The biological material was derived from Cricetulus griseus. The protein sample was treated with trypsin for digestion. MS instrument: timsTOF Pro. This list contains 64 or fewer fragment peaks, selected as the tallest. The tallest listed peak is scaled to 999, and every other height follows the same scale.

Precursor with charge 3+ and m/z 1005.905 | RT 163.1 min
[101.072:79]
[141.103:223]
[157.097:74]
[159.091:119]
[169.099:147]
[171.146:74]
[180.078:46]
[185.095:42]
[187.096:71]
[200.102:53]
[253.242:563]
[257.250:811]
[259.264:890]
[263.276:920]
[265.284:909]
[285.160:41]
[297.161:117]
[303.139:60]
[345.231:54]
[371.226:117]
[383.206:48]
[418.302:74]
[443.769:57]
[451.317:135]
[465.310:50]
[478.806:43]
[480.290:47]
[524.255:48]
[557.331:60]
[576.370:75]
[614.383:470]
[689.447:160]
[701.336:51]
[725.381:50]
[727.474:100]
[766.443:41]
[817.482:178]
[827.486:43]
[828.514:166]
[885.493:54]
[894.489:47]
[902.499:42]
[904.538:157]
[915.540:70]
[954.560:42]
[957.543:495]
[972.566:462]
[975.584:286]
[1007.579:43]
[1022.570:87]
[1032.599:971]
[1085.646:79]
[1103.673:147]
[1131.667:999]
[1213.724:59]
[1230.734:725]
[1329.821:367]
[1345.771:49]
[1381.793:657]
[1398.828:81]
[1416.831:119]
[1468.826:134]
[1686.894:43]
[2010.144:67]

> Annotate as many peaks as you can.
451.317: y1
614.383: y2
727.474: y3
828.514: y4
915.540: y5
972.566: y6
1085.646: y7
1213.724: y8
1381.793: y10
1468.826: y11
1686.894: y13
418.302: b1
576.370: b3
689.447: b4
904.538: b6
975.584: b7
1032.599: b8
1131.667: b9
1230.734: b10
1329.821: b11
1416.831: b12
954.560: y6-H2O
1398.828: b12-H2O
1103.673: a9
157.097: GV internal
200.102: AQ internal
101.072: Imm-Q

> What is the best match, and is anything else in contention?
(+304.21)-ISALQSAGVVVSMSPAQLGSTIYK(+304.21) - 99%

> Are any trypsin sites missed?
No missed cleavages.